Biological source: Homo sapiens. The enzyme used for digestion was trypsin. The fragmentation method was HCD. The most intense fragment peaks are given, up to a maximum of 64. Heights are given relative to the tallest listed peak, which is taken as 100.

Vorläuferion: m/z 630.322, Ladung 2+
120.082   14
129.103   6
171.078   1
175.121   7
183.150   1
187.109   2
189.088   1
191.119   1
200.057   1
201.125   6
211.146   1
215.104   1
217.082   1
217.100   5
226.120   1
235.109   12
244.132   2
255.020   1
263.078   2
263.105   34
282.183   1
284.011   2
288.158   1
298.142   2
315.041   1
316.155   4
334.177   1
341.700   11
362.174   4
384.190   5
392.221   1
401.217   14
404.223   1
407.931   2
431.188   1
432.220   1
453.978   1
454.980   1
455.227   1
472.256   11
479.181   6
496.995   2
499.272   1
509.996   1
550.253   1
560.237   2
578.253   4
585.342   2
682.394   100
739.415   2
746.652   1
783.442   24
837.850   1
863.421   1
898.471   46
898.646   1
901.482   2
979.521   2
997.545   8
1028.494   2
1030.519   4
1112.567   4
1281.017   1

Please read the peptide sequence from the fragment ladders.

At charge 2+, a precursor m/z of 630.322 gives a neutral mass of 1258.629 Da.

y ions: C-terminus first, starting mass water plus a proton (19.018):
y1 175.121: +156.103 = R
y3 401.217: +226.096 = possibly E + P
y4 472.256: +71.039 = A
y5 585.342: +113.086 = L/I
y6 682.394: +97.052 = P
y7 783.442: +101.048 = T
y8 898.471: +115.029 = maybe D
y9 997.545: +99.074 = V
y10 1112.567: +115.022 = D
Whole peptide (MH+) minus the last y ion: 147.07 = F

b-ion ladder, read starting at the N-terminus, from a single proton (1.007):
b2 263.105: +262.098 = possibly D + F, or M + M
b3 362.174: +99.069 = V
b5 578.253: +216.079 = possibly D + T, or E + S

These singly charged ions give only part of the sequence: FDV<gap 115.029>TPLA<gap 226.096>R. Each L may be isoleucine.

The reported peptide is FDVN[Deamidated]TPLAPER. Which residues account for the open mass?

Gap 115.029 -> N[Deamidated] (115.027)
Gap 226.096 -> PE (226.095)
The whole peptide comes to 1258.619 Da, against 1258.629 measured.

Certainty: 0.99
Fragment ions: [(120.082, "imm F"), (175.121, "y1"), (183.150, "int(PL-CO)"), (187.109, "int(DV-CO)"), (189.088, "int(N[Deamidated]T-CO)"), (211.146, "int(PL)"), (215.104, "int(DV)"), (217.082, "int(N[Deamidated]T)"), (235.109, "a2"), (263.105, "b2"), (282.183, "int(PLA)"), (298.142, "int(APE)"), (316.155, "int(VN[Deamidated]T)"), (334.177, "a3"), (341.700, "y6++"), (362.174, "b3"), (384.190, "y3-NH3"), (392.221, "y7++"), (401.217, "y3"), (455.227, "y4-NH3"), (472.256, "y4"), (499.272, "y9++"), (550.253, "a5"), (560.237, "b5-H2O"), (578.253, "b5"), (585.342, "y5"), (682.394, "y6"), (783.442, "y7"), (898.471, "y8"), (979.521, "y9-H2O"), (997.545, "y9"), (1112.567, "y10")]